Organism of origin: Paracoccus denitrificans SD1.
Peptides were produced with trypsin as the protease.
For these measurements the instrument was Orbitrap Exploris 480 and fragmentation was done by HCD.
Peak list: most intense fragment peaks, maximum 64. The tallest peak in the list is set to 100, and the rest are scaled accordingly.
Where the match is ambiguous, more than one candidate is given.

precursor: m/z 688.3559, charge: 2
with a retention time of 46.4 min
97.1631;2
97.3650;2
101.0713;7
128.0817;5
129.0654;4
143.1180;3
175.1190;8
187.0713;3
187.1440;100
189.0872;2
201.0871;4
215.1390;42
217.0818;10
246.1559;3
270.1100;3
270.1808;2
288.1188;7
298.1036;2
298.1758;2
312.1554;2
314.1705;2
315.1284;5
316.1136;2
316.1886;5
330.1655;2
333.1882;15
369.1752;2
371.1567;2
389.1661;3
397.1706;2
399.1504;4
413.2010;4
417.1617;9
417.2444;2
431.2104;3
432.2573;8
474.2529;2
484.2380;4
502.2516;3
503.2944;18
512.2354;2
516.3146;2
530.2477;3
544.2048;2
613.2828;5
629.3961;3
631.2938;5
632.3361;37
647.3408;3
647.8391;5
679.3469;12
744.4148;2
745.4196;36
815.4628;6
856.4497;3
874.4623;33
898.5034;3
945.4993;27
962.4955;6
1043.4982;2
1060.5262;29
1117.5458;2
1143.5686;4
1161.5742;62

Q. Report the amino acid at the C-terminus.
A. Arginine (R)

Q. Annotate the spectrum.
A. y1 +R (175.1190); y2 +A (246.1559); y3 +S (333.1882); y4 +V (432.2573); y5 +A (503.2944); y6 +E (632.3361); y7 +I (745.4196); y8 +E (874.4623); y9 +A (945.4993); y10 +D (1060.5262); y11 +T (1161.5742); b2 +TL (215.1390); b3 +T (316.1886); b4 +D (431.2104); b5 +A (502.2516); b6 +E (631.2938); y8-H2O (856.4497); y10-NH3 (1043.4982); y11-H2O (1143.5686); b3-H2O (298.1758); b4-H2O (413.2010); b5-H2O (484.2380); b6-H2O (613.2828); a2 (187.1440); a5 (474.2529); parent-H2O²⁺ (679.3469); internal DA (187.0713); internal TD-CO (189.0872); internal AE (201.0871); internal TD (217.0818); internal TDA-H2O (270.1100); internal TDA (288.1188); internal DAE-H2O (298.1036); internal LTD-H2O (312.1554); internal AEI (314.1705); internal DAE (316.1136); internal LTD (330.1655); internal TDAE (417.1617)

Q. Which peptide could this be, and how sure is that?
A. TLTDAEIEAVSAR
Posterior probability: 99%
Further peaks fit a co-eluting peptide: QGEVM[Oxidation]ADIVLER, charge 2, m/z 688.35; its peaks: b3 (315.1284); y3 (417.2444); y4 (516.3146); y5 (629.3961); y7 (815.4628); y8 (962.4955)